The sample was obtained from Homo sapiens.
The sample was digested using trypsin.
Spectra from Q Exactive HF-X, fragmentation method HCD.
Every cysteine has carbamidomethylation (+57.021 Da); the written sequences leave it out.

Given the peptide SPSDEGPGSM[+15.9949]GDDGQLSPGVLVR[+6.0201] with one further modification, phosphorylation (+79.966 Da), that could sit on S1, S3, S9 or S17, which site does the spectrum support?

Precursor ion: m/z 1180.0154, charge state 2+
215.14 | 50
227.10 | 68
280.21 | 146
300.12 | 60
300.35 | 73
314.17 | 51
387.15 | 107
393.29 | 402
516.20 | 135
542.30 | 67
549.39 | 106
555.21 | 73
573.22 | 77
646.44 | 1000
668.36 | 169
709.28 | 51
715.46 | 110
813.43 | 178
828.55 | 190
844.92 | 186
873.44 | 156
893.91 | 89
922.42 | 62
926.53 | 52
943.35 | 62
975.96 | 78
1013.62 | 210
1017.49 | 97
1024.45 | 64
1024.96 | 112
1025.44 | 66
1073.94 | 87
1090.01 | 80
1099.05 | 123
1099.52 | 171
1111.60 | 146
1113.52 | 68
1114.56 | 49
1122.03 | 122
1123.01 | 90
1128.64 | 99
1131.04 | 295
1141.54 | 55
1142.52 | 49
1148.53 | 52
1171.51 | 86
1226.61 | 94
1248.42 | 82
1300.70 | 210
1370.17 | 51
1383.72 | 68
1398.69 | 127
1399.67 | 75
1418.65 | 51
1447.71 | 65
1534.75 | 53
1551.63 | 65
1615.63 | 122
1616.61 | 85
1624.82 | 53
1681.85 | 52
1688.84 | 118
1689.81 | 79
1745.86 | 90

y7 at 813.43, y10 at 1111.60 and y13 at 1398.69 can be explained by S17 but not by S9. A modification at S17 accounts for b5 at 516.20, y7 at 813.43 and y10 at 1111.60, whereas one at S3 does not. The site that agrees with b5 at 516.20, y7 at 813.43 and y10 at 1111.60 is S17 and not S1. The answer is S17, corresponding to SPSDEGPGSM[+15.9949]GDDGQLS[+79.9663]PGVLVR[+6.0201].

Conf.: 99%
Fragment matches:
- y2, 280.21
- int PSD, 300.12
- b4, 387.15
- y3, 393.29
- b5, 516.20
- y5, 549.39
- b6-H2O, 555.21
- b6, 573.22
- y6, 646.44
- b8-H2O, 709.28
- y7-H3PO4, 715.46
- y7, 813.43
- y8-H3PO4, 828.55
- y17-H3PO4²⁺, 844.92
- y18-H3PO4²⁺, 873.44
- y17²⁺, 893.91
- y18²⁺, 922.42
- y8, 926.53
- b10-H2O, 943.35
- y10-H3PO4, 1013.62
- y10, 1111.60
- y11-H3PO4, 1128.64
- precursor-H3PO4²⁺, 1131.04
- precursor-NH3²⁺, 1171.51
- y11, 1226.61
- b13, 1248.42
- y13-H3PO4, 1300.70
- y13, 1398.69
- y14-H3PO4, 1447.71
- y15-H3PO4, 1534.75
- b17-H3PO4, 1615.63
- y17-H3PO4, 1688.84
- y18-H3PO4, 1745.86